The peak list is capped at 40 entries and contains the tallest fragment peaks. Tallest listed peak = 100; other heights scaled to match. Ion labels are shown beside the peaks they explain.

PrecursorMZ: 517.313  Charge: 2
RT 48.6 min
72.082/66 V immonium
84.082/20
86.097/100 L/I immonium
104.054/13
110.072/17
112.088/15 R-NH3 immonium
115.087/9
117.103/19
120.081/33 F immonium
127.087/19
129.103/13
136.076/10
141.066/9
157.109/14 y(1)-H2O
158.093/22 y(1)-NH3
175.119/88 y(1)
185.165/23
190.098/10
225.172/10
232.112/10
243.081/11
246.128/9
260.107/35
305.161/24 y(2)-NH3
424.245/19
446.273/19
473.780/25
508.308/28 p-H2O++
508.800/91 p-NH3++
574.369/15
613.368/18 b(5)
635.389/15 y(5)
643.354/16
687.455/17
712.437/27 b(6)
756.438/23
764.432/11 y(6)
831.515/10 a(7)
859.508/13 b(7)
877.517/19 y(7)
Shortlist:
* RLQ[Deamidated]TIVFR (prob. 99%)
Elemental formula: C47H80N14O12
Calculated mass: 1032.6080 Da
Share of listed intensity explained: 62%
Bonds covered: 6 of 7
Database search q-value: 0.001
Neutral mass: 1032.611 Da
Order not shown by the fragments: T4-I5

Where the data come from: Species sampled: Methanococcus maripaludis. The enzyme used for digestion was trypsin. Spectra from Q Exactive, fragmentation method HCD.